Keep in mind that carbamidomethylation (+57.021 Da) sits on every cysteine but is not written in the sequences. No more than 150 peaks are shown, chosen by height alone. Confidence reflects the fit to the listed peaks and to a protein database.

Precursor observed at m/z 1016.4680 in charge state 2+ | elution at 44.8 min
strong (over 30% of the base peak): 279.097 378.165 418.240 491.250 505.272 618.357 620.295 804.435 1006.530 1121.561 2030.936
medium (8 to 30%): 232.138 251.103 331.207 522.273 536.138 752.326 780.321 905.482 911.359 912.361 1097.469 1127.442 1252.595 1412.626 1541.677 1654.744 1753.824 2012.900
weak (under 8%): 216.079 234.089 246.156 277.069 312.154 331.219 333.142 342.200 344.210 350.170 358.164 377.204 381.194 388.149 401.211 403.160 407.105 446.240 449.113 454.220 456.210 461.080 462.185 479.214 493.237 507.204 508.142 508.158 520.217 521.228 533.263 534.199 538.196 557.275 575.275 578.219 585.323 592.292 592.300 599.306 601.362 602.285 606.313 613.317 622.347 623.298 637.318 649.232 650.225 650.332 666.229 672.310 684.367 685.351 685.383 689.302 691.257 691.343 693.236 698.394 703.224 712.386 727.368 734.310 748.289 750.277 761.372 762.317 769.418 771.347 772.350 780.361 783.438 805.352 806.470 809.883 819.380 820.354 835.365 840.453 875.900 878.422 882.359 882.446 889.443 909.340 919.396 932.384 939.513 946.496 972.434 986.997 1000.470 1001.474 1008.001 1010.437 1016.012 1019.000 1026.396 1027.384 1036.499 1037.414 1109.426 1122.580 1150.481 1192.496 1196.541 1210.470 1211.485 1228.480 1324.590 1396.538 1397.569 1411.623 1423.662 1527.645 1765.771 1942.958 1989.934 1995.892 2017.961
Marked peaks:
y_2 232.138
y_3 331.207
y_4 418.240
y_5 505.272
y_6 618.357
y_7 804.435
y_8 905.482
y_9 1006.530
y_10 1121.561
y_11 1252.595
y_12 1412.626
y_13 1541.677
y_13 2+ 771.347
y_14 1654.744
y_15 1753.824
b_2 279.097
b_3 378.165
b_4 491.250
b_5 620.295
b_6 780.321
b_7 911.359
b_8 1026.396
b_9 1127.442
b_10 1228.480
b_12 1527.645
y_4-NH3 401.211
b_5-H2O 602.285
b_6-H2O 762.317
b_9-H2O 1109.426
b_10-H2O 1210.470
b_11-H2O 1396.538
a_2 251.103
a_3 350.170
a_5 592.300
a_6 752.326
internal VLE 342.200
internal CMD 407.105
b_7 M+1 912.361
Call: DYVLECMDTTWISSVGR (probable)
Formula: C87H134N22O30S2
Calculated monoisotopic mass: 2030.9078 Da
Precursor error: +6.7 ppm
Cleavages seen: 14 of 16
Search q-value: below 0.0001
Protein's organism: Caulobacter vibrioides
Neutral mass: 2030.921 Da

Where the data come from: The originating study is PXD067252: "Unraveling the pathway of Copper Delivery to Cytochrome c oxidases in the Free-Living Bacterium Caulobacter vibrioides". Taxonomy: Caulobacter vibrioides NA1000. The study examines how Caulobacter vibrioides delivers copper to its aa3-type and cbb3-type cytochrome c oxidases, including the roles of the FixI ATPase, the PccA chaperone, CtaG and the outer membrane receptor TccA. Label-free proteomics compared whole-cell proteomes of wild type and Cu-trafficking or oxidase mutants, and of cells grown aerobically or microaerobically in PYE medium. Sample conditions: strain: NA1000; material: whole cells. The digestion used trypsin. The mass spectrometer used for acquisition was timsTOF Pro.